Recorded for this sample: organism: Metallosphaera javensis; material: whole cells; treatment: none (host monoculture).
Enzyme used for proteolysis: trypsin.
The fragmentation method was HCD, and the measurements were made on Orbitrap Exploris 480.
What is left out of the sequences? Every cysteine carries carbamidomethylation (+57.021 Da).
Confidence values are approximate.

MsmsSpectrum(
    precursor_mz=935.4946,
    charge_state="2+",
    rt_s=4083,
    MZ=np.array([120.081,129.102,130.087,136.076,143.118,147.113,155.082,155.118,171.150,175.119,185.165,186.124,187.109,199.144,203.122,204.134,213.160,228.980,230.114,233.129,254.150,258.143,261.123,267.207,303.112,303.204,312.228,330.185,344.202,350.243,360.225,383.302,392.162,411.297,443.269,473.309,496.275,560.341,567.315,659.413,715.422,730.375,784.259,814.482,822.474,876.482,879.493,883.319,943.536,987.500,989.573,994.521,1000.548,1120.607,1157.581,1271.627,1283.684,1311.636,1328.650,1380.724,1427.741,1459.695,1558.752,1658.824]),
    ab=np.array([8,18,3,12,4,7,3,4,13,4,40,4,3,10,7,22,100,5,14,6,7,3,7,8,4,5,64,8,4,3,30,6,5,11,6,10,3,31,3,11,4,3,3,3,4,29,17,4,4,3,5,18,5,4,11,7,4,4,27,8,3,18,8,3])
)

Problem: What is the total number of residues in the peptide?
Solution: It has 18 residues.

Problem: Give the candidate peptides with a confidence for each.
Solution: {"VLVVMGNYDGYVSIGVGK": 0.99}

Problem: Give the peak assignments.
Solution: [(129.10, "y1-H2O+"), (130.09, "y1-NH3+"), (136.08, "immonium Y"), (147.11, "y1+"), (171.15, "internal VV-CO"), (185.17, "a2+"), (186.12, "y2-H2O+"), (187.11, "y2-NH3+"), (199.14, "internal VV"), (204.13, "y2+"), (213.16, "b2+"), (258.14, "internal SIG"), (303.11, "internal MGN"), (303.20, "y3+"), (312.23, "b3+"), (330.19, "internal VVM"), (360.23, "y4+"), (383.30, "a4+"), (411.30, "b4+"), (443.27, "internal LVVM"), (473.31, "y5+"), (560.34, "y6+"), (659.41, "y7+"), (822.47, "y8+"), (879.49, "y9+"), (994.52, "y10+"), (1157.58, "y11+"), (1271.63, "y12+"), (1328.65, "y13+"), (1459.70, "y14+"), (1558.75, "y15+")]

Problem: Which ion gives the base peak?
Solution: Assignment for m/z 213.160: b2+, i.e. the first 2 residues (VL), charge 1+.

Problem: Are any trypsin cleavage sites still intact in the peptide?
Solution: None were missed.

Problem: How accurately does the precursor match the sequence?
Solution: m/z calculated: 935.4926. Resulting error: +2.2 ppm.